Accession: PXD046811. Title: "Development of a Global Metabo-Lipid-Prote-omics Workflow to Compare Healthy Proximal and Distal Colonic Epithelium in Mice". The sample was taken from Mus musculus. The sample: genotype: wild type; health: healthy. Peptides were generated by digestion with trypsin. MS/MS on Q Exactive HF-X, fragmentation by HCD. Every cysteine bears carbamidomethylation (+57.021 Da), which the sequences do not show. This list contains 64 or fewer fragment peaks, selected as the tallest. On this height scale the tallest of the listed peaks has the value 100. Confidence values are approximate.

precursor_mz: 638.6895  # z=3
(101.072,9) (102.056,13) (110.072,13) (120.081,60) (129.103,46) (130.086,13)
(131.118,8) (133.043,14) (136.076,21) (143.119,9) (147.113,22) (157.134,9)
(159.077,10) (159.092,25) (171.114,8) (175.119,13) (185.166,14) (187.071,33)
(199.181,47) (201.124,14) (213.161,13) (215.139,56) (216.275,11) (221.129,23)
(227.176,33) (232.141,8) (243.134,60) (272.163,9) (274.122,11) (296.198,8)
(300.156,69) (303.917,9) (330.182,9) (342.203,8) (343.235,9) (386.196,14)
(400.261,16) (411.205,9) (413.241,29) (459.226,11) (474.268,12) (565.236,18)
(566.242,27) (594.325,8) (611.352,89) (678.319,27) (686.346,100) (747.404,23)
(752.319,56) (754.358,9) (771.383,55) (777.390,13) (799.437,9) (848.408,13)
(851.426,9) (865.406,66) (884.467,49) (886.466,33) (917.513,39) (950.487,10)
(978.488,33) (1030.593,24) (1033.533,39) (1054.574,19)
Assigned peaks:
mz,ion
147.113,y1
343.235,y3
400.261,y4
611.352,y6
771.383,y7
386.196,y7^2+
884.467,y8
1054.574,y10
747.404,b7
917.513,b9
1030.593,b10
129.103,y1-18
130.086,y1-17
594.325,y6-17
754.358,y7-17
272.163,TVA internal
300.156,VAE internal
102.056,E immonium
120.081,F immonium
133.043,C(cam) immonium
Candidate: FKTVAEALGILCPNGPVK
Posterior probability: 0.99
PTMs: only the fixed ones
Error: +1.2 ppm
Share of listed intensity explained: 38%
Order not fixed by the main ion series: F1-A7, P13-N14, P16-V17
Another precursor seems to contribute: IEFSLPDLEGR (2+), giving y1 175.119, y2 232.141, b2 243.134, y4 474.268, y6 686.346, y7 799.437, y8 886.466, y9 1033.533